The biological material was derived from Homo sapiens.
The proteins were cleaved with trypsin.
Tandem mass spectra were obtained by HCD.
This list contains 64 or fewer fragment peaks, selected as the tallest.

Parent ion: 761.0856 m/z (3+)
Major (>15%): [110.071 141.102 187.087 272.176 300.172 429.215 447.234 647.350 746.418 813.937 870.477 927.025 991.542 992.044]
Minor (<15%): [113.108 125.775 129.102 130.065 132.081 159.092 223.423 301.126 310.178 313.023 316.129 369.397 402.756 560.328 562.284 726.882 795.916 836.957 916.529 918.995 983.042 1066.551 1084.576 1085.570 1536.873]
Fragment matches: y2 (310.178) | y3 (447.234) | y4 (560.328) | y5 (647.350) | y6 (746.418) | y8 (916.529) | y13++ (813.937) | y14++ (870.477) | y15++ (927.025) | y16++ (991.542) | y17++ (1084.576) | b2 (300.172) | b3 (429.215) | y1-H2O (129.102) | y16-NH3++ (983.042) | a2 (272.176) | internal-WE (316.129) | imm(H) (110.071) | imm(W) (159.092) | y16++ iso1 (992.044)
Proposed peptides: {"LWEIIYRYVEGIVSLHYK": "99%"}
Modified residues: none | Chemical formula: C111H165N25O27 | Calculated monoisotopic mass: 2280.2307 Da | Precursor mass error: +1.9 ppm | Backbone bonds with an ion: 11 of 17 | Protein's organism: Homo sapiens | Observed mass: 2280.235 Da | Residues the ladder does not order: Y6-E10, G11-I12, Y17-K18